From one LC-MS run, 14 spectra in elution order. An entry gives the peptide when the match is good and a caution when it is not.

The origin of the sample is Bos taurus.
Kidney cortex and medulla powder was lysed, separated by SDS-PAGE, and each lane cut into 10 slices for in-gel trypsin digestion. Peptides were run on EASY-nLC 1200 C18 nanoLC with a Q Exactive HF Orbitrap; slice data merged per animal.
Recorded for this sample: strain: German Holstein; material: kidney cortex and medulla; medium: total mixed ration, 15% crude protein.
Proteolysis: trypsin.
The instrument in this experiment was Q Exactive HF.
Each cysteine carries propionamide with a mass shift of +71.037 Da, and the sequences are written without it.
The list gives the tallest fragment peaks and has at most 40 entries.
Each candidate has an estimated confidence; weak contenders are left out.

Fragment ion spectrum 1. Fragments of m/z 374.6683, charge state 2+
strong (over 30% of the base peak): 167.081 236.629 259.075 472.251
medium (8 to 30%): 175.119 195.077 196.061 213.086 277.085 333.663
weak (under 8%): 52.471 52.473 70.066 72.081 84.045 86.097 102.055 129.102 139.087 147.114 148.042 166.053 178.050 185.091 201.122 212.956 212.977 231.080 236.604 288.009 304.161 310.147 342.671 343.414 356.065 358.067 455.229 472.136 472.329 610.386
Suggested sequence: unidentified

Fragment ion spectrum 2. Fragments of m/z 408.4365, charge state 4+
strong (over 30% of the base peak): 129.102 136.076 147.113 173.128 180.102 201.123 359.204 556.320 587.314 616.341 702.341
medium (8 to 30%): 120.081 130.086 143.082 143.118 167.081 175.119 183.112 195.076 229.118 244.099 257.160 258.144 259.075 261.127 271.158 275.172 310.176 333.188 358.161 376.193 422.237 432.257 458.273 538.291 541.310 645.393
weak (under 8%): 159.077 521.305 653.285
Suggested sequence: not identified

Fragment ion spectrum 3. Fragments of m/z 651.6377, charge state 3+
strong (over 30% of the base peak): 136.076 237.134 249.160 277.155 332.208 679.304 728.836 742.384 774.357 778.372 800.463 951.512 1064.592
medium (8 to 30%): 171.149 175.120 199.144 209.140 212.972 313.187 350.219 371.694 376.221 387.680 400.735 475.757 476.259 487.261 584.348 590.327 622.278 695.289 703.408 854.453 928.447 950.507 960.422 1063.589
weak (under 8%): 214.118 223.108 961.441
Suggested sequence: not identified

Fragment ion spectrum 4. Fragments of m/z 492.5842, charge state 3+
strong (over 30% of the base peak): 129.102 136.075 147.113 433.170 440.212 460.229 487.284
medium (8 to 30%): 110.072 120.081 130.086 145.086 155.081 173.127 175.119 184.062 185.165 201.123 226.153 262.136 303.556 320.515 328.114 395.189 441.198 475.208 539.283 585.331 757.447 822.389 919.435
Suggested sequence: QESLVPGYDPKDK (prob. 90%)
Mass error: +0.3 ppm
Assigned peaks: 129.102 -> y(1)-H2O, 130.086 -> y(1)-NH3, 136.075 -> Y immonium, 147.113 -> y(1), 155.081 -> int. PG, 173.127 -> int. SL-CO, 201.123 -> int. SL, 226.153 -> int. PK, 262.136 -> y(2), 328.114 -> b(3)-NH3, 433.170 -> int. PGYD, 440.212 -> b(4)-H2O, 441.198 -> b(4)-NH3, 460.229 -> y(8)++, 487.284 -> y(4), 539.283 -> b(5)-H2O, 822.389 -> y(7), 919.435 -> y(8)

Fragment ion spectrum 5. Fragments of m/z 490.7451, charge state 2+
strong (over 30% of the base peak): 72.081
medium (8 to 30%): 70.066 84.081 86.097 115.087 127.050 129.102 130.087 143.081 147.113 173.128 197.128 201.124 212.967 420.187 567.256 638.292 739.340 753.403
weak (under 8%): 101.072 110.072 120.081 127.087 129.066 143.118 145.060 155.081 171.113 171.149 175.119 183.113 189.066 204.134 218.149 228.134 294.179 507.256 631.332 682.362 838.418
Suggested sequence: unassigned

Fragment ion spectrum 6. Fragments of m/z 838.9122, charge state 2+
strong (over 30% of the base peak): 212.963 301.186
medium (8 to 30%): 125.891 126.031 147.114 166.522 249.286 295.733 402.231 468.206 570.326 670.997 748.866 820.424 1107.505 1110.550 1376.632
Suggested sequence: none found

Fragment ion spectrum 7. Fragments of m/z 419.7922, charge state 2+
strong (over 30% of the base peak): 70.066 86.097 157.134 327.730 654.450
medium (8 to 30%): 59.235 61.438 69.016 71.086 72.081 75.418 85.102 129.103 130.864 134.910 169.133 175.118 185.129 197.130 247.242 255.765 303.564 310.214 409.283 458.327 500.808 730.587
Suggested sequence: no reliable match

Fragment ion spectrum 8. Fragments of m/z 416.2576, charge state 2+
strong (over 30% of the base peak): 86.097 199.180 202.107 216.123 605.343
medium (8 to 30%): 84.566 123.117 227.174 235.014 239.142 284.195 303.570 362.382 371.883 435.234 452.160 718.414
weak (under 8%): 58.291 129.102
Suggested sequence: ILGLPYR (prob. 70%)
Assigned peaks: 86.097 -> L/I immonium, 199.180 -> a(2), 227.174 -> b(2), 284.195 -> b(3), 435.234 -> y(3), 605.343 -> y(5), 718.414 -> y(6)

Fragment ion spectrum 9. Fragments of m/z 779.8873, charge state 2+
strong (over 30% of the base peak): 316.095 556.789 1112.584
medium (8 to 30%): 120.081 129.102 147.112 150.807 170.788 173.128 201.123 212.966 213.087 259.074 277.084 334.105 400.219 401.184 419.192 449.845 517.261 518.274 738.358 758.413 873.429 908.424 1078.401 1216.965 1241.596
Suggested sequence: EM(+15.99)GLPPETEAILDK (prob. 90%)
Mass error: +0.3 ppm
Assigned peaks: 129.102 -> y(1)-H2O, 147.112 -> y(1), 213.087 -> b(2)-CH4SO, 259.074 -> b(2)-H2O, 277.084 -> b(2), 316.095 -> b(3)-H2O, 334.105 -> b(3), 556.789 -> y(10)++, 1112.584 -> y(10)

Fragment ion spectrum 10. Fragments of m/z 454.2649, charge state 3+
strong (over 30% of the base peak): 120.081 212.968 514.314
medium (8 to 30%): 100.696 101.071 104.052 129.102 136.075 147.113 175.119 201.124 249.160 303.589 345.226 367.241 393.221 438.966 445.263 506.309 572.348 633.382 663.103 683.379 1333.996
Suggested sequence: RPLFFQNLGIR (prob. 85%)
Mass error: -3.4 ppm
Assigned peaks: 101.071 -> Q immonium, 120.081 -> F immonium, 175.119 -> y(1), 345.226 -> y(3), 367.241 -> b(3), 514.314 -> b(4), 572.348 -> y(5), 683.379 -> y(6)-NH3

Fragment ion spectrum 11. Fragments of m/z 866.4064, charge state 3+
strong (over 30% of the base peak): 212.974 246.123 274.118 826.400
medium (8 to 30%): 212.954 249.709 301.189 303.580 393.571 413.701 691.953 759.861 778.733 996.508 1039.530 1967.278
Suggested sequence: SWVQFNSNSQLM(+15.99)YGLPDSSHVGK (prob. 60%)
Assigned peaks: 246.123 -> a(2), 274.118 -> b(2), 413.701 -> y(8)++, 826.400 -> y(8), 996.508 -> y(10)

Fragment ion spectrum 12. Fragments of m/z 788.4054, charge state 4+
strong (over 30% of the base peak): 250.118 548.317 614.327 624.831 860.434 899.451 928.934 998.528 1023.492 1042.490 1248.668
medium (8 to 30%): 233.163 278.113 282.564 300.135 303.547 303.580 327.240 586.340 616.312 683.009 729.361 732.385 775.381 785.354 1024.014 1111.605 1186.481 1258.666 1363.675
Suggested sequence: no reliable match

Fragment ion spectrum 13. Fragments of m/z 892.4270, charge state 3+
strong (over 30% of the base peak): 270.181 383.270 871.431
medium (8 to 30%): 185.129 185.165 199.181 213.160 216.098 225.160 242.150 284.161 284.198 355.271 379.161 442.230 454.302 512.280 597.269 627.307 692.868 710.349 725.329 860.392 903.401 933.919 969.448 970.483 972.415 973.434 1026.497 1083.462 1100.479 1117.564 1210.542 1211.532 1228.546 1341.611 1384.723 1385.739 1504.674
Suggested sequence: unidentified

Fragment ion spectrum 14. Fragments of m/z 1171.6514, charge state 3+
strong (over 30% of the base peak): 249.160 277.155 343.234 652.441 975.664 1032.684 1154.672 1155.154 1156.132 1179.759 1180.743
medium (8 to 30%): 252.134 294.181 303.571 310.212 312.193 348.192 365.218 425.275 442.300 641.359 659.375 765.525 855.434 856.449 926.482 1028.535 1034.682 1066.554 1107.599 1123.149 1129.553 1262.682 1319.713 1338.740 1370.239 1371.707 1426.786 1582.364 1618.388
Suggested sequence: no reliable match